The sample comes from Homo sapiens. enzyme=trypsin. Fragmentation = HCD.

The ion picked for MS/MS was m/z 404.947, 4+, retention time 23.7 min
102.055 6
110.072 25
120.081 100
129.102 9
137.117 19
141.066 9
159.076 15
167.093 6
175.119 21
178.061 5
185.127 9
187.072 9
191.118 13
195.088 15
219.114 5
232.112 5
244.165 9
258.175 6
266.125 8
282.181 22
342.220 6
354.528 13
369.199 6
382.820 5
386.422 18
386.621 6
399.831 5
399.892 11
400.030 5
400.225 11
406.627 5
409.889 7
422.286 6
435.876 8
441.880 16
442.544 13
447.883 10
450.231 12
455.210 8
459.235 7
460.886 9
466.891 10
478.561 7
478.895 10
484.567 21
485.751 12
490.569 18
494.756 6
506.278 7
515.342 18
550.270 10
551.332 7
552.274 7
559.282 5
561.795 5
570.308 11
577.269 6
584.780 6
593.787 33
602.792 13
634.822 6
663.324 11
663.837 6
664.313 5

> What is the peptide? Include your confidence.
FAGHSEAGGGSGDRRR
Probability correct: 99%

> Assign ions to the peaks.
102.055 imm. E, 110.072 imm. H, 120.081 imm. F, 167.093 internal-GH-CO, 175.119 y1+, 191.118 a2+, 195.088 internal-GH, 219.114 b2+, 244.165 y3++, 266.125 internal-AGH, 447.883 y13+++, 450.231 y9-H2O++, 459.235 y9++, 466.891 y14+++, 485.751 y10-H2O++, 490.569 y15+++, 494.756 y10++, 550.270 y11-H2O++, 559.282 y11++, 593.787 y12-H2O++, 602.792 y12++

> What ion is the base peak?
What appears at m/z 120.081 is imm. F, namely the immonium ion of phenylalanine.

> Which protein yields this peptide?
Serine/threonine-protein kinase PAK 4 (PAK4, O96013), residues 138 to 153.

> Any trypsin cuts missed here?
2, on the C-terminal side of R14 and R15.